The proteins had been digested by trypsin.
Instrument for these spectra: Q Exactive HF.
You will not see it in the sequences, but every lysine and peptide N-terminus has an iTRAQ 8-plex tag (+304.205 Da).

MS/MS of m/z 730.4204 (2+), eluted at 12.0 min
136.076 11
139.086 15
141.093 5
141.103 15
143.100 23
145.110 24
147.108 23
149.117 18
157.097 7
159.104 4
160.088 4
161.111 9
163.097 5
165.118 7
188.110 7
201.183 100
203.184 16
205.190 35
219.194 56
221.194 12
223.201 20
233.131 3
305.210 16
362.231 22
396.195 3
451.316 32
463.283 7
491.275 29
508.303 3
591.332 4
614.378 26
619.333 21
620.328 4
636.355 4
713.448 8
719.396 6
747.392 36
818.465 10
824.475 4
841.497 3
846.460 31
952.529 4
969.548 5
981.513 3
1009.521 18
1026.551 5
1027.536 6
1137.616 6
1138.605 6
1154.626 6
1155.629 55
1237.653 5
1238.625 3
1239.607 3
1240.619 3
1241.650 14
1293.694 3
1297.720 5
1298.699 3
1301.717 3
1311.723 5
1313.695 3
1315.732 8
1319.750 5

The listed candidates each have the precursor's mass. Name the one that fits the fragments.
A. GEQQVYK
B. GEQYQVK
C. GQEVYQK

Answer: A (GEQQVYK). Looking at matched b and y ions, we get 10 for A, 7 for B and 5 for C.

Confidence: confident
Peaks accounted for: 451.316 -> y1, 614.378 -> y2, 713.448 -> y3, 841.497 -> y4, 362.231 -> b1, 491.275 -> b2, 619.333 -> b3, 747.392 -> b4, 846.460 -> b5, 1009.521 -> b6, 824.475 -> y4-NH3, 952.529 -> y5-NH3, 463.283 -> a2, 591.332 -> a3, 719.396 -> a4, 818.465 -> a5, 136.076 -> imm Y, 305.210 -> tag ion